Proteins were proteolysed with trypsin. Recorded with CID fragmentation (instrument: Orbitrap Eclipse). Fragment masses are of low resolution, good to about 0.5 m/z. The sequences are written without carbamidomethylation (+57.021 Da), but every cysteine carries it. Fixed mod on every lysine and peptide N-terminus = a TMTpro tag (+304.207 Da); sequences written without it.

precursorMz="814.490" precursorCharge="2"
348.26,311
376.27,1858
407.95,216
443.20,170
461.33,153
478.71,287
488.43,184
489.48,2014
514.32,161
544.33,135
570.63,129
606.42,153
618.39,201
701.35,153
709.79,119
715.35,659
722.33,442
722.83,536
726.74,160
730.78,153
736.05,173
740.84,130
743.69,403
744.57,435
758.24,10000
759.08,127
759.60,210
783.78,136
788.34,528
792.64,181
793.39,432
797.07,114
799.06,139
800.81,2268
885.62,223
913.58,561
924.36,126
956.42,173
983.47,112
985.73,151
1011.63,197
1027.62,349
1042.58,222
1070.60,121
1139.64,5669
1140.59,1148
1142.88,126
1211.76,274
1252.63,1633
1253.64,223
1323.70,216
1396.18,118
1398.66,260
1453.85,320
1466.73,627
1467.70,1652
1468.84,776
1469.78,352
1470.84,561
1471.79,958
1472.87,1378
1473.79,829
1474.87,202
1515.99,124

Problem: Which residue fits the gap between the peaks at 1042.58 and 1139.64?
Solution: The residue mass of proline (P) is 97.05, which matches the gap of 97.06.

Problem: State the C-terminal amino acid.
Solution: Arginine, R.

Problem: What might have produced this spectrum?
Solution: ALPEVAAALAIER, 0.99

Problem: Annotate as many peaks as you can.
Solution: {"a1": 348.26, "b1": 376.27, "y8^2": 407.95, "b2": 489.48, "b4": 715.35, "b6": 885.62, "y9": 913.58, "b8": 1027.62, "y10": 1042.58, "y11": 1139.64, "b10": 1211.76, "y12": 1252.63, "y12+i": 1253.64, "b12": 1453.85}

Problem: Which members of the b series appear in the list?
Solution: b1, b2, b4, b6, b8, b10 and b12.

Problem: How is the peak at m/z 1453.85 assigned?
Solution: m/z 1453.85: b12, the first 12 residues (ALPEVAAALAIE), charge 1+.

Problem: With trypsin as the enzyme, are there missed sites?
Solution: Zero.